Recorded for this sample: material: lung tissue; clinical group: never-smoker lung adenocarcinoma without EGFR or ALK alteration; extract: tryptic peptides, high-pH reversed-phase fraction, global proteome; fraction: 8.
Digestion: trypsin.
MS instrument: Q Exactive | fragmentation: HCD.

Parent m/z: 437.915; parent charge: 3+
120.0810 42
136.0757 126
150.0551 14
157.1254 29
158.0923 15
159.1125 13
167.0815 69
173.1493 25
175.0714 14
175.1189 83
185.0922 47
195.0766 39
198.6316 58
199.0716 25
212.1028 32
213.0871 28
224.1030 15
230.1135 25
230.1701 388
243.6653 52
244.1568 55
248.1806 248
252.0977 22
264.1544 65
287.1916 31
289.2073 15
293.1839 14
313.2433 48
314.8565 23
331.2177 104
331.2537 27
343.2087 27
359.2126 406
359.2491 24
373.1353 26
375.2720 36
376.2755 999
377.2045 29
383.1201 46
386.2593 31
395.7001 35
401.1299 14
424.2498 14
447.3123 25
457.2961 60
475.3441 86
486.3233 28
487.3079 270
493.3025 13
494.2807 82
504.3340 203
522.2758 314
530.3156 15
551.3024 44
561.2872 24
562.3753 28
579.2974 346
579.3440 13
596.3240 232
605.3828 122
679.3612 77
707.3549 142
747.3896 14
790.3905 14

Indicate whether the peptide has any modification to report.
Yes. Mods: a TMT 6/10/11-plex tag on the N-terminus and a TMT 6/10/11-plex tag on K7.

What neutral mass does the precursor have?
1310.723 Da = 3 × (m/z − 1.00728).

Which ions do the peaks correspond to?
imm. Y at 136.0757 | internal-QT-H2O at 212.1028 | internal-QT at 230.1135 | intact tag at 230.1701 | y2-NH3^2 at 244.1568 | a1 at 331.2177 | b1 at 359.2126 | y1-NH3 at 359.2491 | y1 at 376.2755 | y2-H2O at 486.3233 | y2-NH3 at 487.3079 | a2 at 494.2807 | y2 at 504.3340 | b2 at 522.2758 | a3 at 551.3024 | b3-H2O at 561.2872 | b3 at 579.2974 | y3 at 605.3828 | a4 at 679.3612 | b4 at 707.3549 | b5-H2O at 790.3905

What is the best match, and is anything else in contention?
(+229.16)-EYGQTQK(+229.16)
Match probability: 98%

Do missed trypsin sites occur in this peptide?
There are none.

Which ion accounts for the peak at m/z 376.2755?
m/z 376.2755 is identified as y1, representing the last residue (K), charge 1+.

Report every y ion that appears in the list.
y1, y2 and y3.